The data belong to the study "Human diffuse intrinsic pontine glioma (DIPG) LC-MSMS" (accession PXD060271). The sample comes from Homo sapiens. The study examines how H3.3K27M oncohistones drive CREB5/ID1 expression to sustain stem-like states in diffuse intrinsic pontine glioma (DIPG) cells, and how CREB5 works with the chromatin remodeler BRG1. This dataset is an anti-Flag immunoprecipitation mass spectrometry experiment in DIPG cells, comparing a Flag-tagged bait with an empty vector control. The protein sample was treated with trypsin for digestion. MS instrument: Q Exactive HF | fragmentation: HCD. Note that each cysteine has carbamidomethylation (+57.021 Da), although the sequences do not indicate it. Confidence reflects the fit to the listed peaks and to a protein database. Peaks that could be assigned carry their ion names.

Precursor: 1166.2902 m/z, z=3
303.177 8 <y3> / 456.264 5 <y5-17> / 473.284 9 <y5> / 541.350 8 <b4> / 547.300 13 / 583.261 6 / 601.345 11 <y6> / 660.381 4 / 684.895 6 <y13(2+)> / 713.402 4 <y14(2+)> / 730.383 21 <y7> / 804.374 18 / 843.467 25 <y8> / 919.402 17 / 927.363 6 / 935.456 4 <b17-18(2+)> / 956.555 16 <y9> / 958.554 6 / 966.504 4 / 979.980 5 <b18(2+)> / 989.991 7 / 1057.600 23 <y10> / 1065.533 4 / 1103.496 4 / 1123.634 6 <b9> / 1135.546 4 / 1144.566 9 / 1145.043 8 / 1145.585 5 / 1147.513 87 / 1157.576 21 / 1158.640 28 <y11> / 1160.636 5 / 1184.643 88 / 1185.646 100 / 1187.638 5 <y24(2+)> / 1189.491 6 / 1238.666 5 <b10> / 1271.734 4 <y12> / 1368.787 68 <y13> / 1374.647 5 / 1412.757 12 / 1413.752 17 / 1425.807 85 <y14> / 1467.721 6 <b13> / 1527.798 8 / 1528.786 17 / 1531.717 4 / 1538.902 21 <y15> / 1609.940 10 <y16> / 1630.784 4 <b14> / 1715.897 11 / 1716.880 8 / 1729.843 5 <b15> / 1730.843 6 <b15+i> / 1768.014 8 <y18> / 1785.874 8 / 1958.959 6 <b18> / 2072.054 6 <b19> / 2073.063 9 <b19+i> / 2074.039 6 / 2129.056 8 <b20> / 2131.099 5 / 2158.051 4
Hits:
1) LKLWPELQDN(+0.98)GGDYVSAALGPLTTLLEQGLGAR (confidence 90%)
PTMs: deamidation on N10 | Theoretical neutral mass: 3495.8249 Da | Share of listed intensity explained: 45% | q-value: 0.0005 | Protein match: Nucleolar protein 6 (NOL6, Q9H6R4) | Residues: 489-521 | Species: Homo sapiens | Observed mass: 3495.849 Da | Residues the ladder does not order: L1-W4, P5-D9, G11-D13, S16-A17, G29-L30, G31-R33